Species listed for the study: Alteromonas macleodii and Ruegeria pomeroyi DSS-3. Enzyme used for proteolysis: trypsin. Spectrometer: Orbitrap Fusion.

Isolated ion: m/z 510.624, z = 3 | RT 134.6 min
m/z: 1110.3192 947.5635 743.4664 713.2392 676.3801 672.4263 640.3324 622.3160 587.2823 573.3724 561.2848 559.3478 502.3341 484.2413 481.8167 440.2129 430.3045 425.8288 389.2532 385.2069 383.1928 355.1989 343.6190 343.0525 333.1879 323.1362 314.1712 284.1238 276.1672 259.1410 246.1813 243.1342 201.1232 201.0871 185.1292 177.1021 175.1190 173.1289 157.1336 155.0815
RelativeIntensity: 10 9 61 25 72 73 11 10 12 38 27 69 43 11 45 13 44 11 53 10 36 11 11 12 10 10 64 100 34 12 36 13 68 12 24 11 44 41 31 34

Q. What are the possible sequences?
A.
- LSPGEVGFALEALVK [99%]

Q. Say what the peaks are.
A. a2 (173.13), b2 (201.12), y2 (246.18), int PGE (284.12), int ALE (314.17), b4 (355.20), int PGEV (383.19), int ALEA (385.21), y4 (430.30), int PGEVG (440.21), b5 (484.24), y5 (559.35), int PGEVGF (587.28), b7-H2O (622.32), b7 (640.33), y6 (672.43), y7 (743.47), y9 (947.56)

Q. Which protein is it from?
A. Serine protease, subtilase family (SPOA0205, Q5LL24, Ruegeria pomeroyi), residues 610 to 624.